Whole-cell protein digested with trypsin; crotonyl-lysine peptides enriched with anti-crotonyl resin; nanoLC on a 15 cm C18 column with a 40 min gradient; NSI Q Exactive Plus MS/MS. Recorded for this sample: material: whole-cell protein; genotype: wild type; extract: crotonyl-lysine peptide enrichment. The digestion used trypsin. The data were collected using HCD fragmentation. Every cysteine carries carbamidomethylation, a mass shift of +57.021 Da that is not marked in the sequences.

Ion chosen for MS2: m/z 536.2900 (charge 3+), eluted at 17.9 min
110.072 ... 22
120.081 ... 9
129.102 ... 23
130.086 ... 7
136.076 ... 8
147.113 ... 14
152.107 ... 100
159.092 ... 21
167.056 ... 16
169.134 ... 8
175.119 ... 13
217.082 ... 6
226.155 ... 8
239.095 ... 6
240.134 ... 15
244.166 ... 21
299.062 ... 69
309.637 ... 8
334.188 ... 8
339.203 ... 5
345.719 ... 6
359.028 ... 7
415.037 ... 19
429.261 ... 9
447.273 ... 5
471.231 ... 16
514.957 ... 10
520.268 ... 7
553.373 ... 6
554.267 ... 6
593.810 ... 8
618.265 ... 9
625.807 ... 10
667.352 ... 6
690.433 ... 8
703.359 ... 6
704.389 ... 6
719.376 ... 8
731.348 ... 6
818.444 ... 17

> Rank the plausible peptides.
  RAENM(ox)LWHK(cr)LPK (0.99)

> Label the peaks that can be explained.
[(110.072, "Imm-H"), (129.102, "y(1)-H2O+"), (130.086, "y(1)-NH3+"), (147.113, "y(1)+"), (159.092, "Imm-W"), (226.155, "y(2)-H2O+"), (244.166, "y(2)+"), (309.637, "b(5)++"), (345.719, "y(5)++"), (447.273, "internal-HK(cr)L"), (471.231, "b(4)+"), (514.957, "precursor-CH4SO+++"), (520.268, "internal-WHK(cr)"), (553.373, "y(4)+"), (554.267, "b(5)-CH4SO+"), (618.265, "b(5)+"), (625.807, "b(9)++"), (667.352, "b(6)-CH4SO+"), (690.433, "y(5)+"), (703.359, "a(6)+"), (731.348, "b(6)+")]

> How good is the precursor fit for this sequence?
The expected m/z is 536.2889, making the error +2.0 ppm.

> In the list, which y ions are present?
y1, y2, y4 and y5.

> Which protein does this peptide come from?
Bifunctional aldehyde-alcohol dehydrogenase AdhE (adhE, P0A9Q8), residues 447 to 458.